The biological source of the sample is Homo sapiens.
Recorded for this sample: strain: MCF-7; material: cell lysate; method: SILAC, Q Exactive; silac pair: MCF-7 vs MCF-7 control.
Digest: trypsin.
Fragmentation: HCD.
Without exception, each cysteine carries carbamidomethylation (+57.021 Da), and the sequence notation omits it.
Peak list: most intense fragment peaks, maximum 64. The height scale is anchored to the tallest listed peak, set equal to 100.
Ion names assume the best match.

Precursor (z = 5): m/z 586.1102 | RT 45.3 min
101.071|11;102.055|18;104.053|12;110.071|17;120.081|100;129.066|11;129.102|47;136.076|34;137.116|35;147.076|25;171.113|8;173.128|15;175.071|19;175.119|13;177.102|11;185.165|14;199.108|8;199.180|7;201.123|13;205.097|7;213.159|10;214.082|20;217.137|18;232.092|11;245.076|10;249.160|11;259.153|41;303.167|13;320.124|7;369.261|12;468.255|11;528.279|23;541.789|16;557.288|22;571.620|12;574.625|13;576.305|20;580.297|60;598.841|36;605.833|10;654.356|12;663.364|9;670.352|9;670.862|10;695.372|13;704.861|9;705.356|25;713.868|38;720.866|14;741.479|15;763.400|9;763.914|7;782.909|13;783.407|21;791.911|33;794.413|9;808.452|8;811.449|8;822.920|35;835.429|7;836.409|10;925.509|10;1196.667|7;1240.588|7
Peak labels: y6 = 741.479 | y10 = 1196.667 | y10++ = 598.841 | y11++ = 663.364 | y12++ = 720.866 | y13++ = 794.413 | y14++ = 822.920 | b2 = 213.159 | b3 = 369.261 | b10++ = 468.255 | b11++ = 541.789 | b14++ = 670.352 | y1-H2O = 129.102 | y11-H2O++ = 654.356 | b12-H2O++ = 576.305 | a2 = 185.165 | internal GFD = 320.124 | imm Q = 101.071 | imm E = 102.055 | imm F = 120.081
Candidates:
- VLRPPGGGSNFSLGFDEPTEQPVRKNK: 0.90
PTMs: none | Formula: C129H204N38O40 | Calculated monoisotopic mass: 2925.5097 Da | Error: +1.7 ppm | Matched intensity: 36% | Protein: Jupiter microtubule associated homolog 1 (JPT1, Q9UK76) | Position in protein: 20-46 | Organism: Homo sapiens | Precursor neutral mass: 2925.515 Da | Order not shown by the fragments: V1-L2, P4-N10, S12-L13, P18-Q21, P22-K27